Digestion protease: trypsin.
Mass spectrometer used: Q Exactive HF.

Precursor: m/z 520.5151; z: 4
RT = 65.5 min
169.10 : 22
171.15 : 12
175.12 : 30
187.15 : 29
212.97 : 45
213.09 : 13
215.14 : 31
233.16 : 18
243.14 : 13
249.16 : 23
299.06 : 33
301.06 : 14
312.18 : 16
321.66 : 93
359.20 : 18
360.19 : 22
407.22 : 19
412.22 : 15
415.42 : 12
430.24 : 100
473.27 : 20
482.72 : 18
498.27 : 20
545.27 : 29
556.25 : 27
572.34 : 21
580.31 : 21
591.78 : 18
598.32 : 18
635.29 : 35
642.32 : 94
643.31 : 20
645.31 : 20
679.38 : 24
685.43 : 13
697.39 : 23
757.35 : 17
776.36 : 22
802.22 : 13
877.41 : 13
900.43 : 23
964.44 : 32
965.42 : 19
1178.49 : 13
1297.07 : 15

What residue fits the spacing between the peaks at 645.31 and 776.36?
The spacing comes out at 131.05. That corresponds to methionine (M), residue mass 131.04.

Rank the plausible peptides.
#1 LTNTPAVISAFSTMM(ox)SVHR, probability 0.95

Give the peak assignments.
* 635.29 = y11^2
* 964.44 = y8
* 215.14 = b2
* 175.12 = y1
* 187.15 = a2
* 556.25 = y9^2
* 679.38 = b7-18
* 697.39 = b7
* 776.36 = y6
* 580.31 = b6-18
* 498.27 = y4
* 645.31 = y5
* 591.78 = y10^2
* 482.72 = y8^2
* 598.32 = b6
* 312.18 = y2
* 412.22 = b4-18
* 877.41 = y7
Likely interfering peptide: LYTLVLTDPDAPSR, charge 3, m/z 520.95; its peaks: y4 430.24, y5 545.27, y6 642.32, y7 757.35